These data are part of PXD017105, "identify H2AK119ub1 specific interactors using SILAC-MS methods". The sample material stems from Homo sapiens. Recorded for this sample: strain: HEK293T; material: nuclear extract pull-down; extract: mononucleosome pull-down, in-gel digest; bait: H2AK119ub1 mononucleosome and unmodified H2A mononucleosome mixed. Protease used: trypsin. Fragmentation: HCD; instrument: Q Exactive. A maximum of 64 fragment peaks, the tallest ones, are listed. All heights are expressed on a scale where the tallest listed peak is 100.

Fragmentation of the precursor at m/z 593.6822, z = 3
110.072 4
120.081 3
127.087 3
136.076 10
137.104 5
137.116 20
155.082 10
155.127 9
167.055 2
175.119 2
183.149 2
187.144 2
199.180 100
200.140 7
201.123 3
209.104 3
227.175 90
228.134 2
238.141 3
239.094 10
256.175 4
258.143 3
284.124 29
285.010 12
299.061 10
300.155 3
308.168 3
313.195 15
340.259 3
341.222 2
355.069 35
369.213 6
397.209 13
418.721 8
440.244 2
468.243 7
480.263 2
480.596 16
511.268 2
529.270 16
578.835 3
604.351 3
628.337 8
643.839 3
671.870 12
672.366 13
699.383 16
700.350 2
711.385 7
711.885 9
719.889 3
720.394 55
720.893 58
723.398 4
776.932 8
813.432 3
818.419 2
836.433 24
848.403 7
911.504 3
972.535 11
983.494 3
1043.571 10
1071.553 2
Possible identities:
1. LLLPGELAK[Label:13C(6)15N(2)]HAVSEGTK[Label:13C(6)15N(2)], probability 99%
Modified residues: a heavy SILAC label on K9 and a heavy SILAC label on K17
Matched intensity: 79%
Cleavages seen: 13 of 16
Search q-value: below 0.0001
Neutral mass: 1778.025 Da
Stretches of unproven order: G5-E6, S13-E14
Annotated peaks: y_1 = 155.13; y_2 = 256.18; y_3 = 313.20; y_5 = 529.27; y_6 = 628.34; y_7 = 699.38; y_8 = 836.43; y_8++ = 418.72; y_9 = 972.54; y_10 = 1043.57; y_11++ = 578.84; y_13++ = 671.87; y_14++ = 720.39; y_14+++ = 480.60; y_15++ = 776.93; b_2 = 227.18; b_3 = 340.26; y_1-H2O = 137.12; y_8-H2O = 818.42; y_14-H2O++ = 711.39; y_14-NH3++ = 711.89; a_2 = 199.18; internal PG-CO = 127.09; internal PG = 155.08; internal HA = 209.10; internal AVS = 258.14; internal PGE = 284.12; internal GEL = 300.16; internal LPGE = 397.21; internal PGELA = 468.24; internal PGELAK[Label:13C(6)15N(2)] = 604.35; immonium H = 110.07; y_13++ M+1 = 672.37; y_14++ M+1 = 720.89